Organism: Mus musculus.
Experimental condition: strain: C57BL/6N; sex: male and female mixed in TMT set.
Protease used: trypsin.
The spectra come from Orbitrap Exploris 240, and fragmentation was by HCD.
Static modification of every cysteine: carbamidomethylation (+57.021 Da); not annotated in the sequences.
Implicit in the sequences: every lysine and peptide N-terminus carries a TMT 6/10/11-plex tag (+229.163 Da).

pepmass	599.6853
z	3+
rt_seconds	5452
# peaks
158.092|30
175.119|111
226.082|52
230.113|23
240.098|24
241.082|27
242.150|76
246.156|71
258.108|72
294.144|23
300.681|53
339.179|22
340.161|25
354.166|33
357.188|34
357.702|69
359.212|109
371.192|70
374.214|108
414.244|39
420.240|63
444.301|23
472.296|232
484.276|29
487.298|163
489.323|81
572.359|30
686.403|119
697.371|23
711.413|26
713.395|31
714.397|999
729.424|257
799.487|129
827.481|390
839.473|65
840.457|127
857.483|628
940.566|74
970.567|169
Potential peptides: {"ELQNLIQELLQAR": 0.99}
PTMs: only the fixed ones | Calculated monoisotopic mass: 1796.0359 Da | Mass error: -1.0 ppm | Matched intensity: 90% | Cleavages seen: 10 of 12
Peak labels: y1-17 158.092, y1 175.119, int. QE-28 230.113, int. QE-18 240.098, int. LQ 242.150, y2 246.156, int. QE 258.108, y3-17 357.188, b1 359.212, int. IQE 371.192, y3 374.214, y7-18(2+) 420.240, a2 444.301, b2 472.296, int. LIQE 484.276, y4 487.298, a3 572.359, a4 686.403, b4-17 697.371, y6-18 711.413, b4 714.397, y6 729.424, a5 799.487, b5 827.481, y7-18 839.473, y7-17 840.457, y7 857.483, b6 940.566, y8 970.567